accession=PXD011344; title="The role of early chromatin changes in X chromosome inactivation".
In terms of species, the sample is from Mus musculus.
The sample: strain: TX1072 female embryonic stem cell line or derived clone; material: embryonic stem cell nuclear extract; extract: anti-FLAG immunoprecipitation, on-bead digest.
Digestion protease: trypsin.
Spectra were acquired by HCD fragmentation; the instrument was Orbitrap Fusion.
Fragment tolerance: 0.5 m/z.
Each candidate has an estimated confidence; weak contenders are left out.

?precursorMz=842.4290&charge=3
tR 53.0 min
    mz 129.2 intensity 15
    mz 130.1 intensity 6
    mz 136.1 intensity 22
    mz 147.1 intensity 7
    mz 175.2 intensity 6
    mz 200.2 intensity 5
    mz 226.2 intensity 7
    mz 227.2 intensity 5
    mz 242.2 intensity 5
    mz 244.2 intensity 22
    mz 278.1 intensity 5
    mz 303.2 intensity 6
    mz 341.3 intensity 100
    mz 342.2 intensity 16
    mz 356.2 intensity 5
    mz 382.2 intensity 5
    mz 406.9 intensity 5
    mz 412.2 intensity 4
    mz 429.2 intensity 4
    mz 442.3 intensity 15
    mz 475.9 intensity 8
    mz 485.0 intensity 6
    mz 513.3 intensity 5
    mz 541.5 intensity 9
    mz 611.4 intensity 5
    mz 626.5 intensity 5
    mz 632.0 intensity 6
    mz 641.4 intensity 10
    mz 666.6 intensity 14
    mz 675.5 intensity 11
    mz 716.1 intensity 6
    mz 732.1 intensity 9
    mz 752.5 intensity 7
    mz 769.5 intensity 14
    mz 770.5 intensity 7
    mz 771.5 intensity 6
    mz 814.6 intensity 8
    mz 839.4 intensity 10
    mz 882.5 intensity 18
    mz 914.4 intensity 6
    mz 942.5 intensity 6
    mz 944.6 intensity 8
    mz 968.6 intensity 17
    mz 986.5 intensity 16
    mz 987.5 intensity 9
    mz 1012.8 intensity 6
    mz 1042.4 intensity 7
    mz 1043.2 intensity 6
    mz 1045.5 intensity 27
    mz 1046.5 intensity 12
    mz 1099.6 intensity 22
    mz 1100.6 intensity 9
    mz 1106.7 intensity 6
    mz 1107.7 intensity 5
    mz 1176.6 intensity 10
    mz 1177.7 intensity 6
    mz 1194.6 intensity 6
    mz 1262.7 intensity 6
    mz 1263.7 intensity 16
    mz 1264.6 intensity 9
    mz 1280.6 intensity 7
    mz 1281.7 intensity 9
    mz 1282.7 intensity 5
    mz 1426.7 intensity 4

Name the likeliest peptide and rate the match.
* KGPQTVNSSSIYSMYLQQATPPK (confidence 99%)

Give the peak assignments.
y3	341.3
y9	1045.5
Imm-Y	136.1
b11	1099.6
y2	244.2
y8	882.5
b10-18	968.6
b10	986.5
y11	1263.7
y1-18	129.2
y4	442.3
y7	769.5
b13-18^2	666.6
y9 iso1	1046.5
b13^2	675.5
y6	641.4
y10	1176.6
b11 iso1	1100.6
b10 iso1	987.5
b14-18^2	732.1
y11 iso1	1264.6
b11-18^2	541.5
y7-17	752.5
y1	147.1
y2-18	226.2
b12	1262.7
b12^2	632.0
y10 iso1	1177.7
b6	611.4
y5	513.3
b8^2	406.9
y12	1426.7